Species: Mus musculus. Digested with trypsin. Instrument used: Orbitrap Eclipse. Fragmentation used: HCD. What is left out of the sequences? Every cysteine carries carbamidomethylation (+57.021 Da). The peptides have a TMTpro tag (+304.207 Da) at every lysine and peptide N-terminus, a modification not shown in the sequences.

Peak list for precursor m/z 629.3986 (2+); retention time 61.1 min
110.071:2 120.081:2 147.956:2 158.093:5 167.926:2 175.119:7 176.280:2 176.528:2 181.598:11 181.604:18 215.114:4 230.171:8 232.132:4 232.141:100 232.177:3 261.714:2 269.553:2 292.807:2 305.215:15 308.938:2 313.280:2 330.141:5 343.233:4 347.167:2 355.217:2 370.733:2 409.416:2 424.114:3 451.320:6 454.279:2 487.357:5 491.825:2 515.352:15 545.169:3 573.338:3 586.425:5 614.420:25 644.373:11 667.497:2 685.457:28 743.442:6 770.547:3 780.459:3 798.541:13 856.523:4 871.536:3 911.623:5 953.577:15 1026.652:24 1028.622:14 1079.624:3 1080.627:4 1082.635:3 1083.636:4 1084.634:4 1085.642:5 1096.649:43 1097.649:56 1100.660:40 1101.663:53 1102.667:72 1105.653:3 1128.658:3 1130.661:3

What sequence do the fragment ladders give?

With a charge of 2+, the precursor at m/z 629.3986 amounts to 1256.783 Da as a neutral molecule.

y series, C-terminal end first, starting from the mass of water plus a proton (19.018):
y1 175.119: +156.101 = R
y2 232.141: +57.022 = G
y3 347.167: +115.026 = D
y5 573.338: +226.171 = a mass that would fit L/I + L/I
y6 644.373: +71.035 = A
y7 743.442: +99.069 = V
y8 856.523: +113.081 = L/I
MH+ minus the last y ion: 401.27 = P with the terminal +304.21

b ions, from the N-terminus, starting at a proton (1.007):
b2 515.352: +514.345 = a gap that could be L/I + P, after taking off the terminal +304.21
b3 614.420: +99.068 = V
b4 685.457: +71.037 = A
b5 798.541: +113.084 = L/I
b6 911.623: +113.082 = L/I
b7 1026.652: +115.029 = D
From: last b ion; to: whole peptide (MH+ - H2O); difference: 213.13 = a gap that could be G + R, or N + V

The match is the peptide PLVALLDGR. Its calculated mass is 1256.778 Da. Telling L from I takes more than these masses.

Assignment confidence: high
Fragment annotation: 158.09 [y_1-NH3], 175.12 [y_1], 215.11 [y_2-NH3], 232.14 [y_2], 305.22 [cleaved tag], 330.14 [y_3-NH3], 347.17 [y_3], 487.36 [a_2], 515.35 [b_2], 573.34 [y_5], 586.43 [a_3], 614.42 [b_3], 644.37 [y_6], 685.46 [b_4], 743.44 [y_7], 770.55 [a_5], 798.54 [b_5], 856.52 [y_8], 911.62 [b_6], 1026.65 [b_7]